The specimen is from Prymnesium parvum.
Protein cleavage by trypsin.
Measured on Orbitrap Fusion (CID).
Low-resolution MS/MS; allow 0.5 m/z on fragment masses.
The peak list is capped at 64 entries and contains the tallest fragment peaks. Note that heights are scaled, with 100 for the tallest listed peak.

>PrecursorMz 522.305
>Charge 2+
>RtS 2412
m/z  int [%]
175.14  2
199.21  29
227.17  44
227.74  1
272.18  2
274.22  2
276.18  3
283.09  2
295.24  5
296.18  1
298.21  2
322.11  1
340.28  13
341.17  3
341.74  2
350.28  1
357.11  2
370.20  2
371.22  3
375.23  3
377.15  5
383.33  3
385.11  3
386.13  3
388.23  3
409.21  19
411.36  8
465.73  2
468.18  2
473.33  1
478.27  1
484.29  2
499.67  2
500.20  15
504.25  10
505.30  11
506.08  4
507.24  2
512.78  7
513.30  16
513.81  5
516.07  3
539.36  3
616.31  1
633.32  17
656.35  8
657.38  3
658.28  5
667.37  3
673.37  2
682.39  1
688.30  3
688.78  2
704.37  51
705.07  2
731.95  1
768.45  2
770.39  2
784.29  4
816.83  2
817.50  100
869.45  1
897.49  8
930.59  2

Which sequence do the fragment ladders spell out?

The precursor's neutral mass is 1042.595 Da, given m/z 522.305 and charge 2+.

y series, read from the C-terminus, beginning at water plus a proton (19.018):
y2 276.18: +257.16 = maybe A + W, or C(+57.02) + P, or E + K/Q, or R + T; order not shown
y3 377.15: +100.97 = T
y4 505.30: +128.15 = K/Q
y5 633.32: +128.02 = K/Q
y6 704.37: +71.05 = A
y7 817.50: +113.13 = L/I
y8 930.59: +113.09 = L/I
Delta (MH+ - last y): 113.01 = L/I

The b-ion series, read from the N-terminus, with a start of 1.007 (one proton):
b2 227.17: +226.16 = maybe E + P, or L/I + L/I; order not shown
b3 340.28: +113.11 = L/I
b4 411.36: +71.08 = A
b5 539.36: +128.00 = K/Q
b6 667.37: +128.01 = K/Q
b7 768.45: +101.08 = T
b8 897.49: +129.04 = E
Between the last b ion and the whole peptide (MH+ - H2O): 128.10 = K/Q

We match the spectrum to LLIAQQTEK, calculated mass 1042.602 Da. Telling L from I or K from Q takes more than these masses.

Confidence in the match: near certain
Peak identities:
y(7): 817.50
y(6): 704.37
b(2): 227.17
a(2): 199.21
y(7)++: 409.21
y(5): 633.32
precursor-H2O++: 513.30
b(3): 340.28
y(4): 505.30
b(4): 411.36
b(8): 897.49
y(3): 377.15
b(6): 667.37
b(5): 539.36
a(4): 383.33
y(2): 276.18
b(7): 768.45
y(8)++: 465.73
y(8): 930.59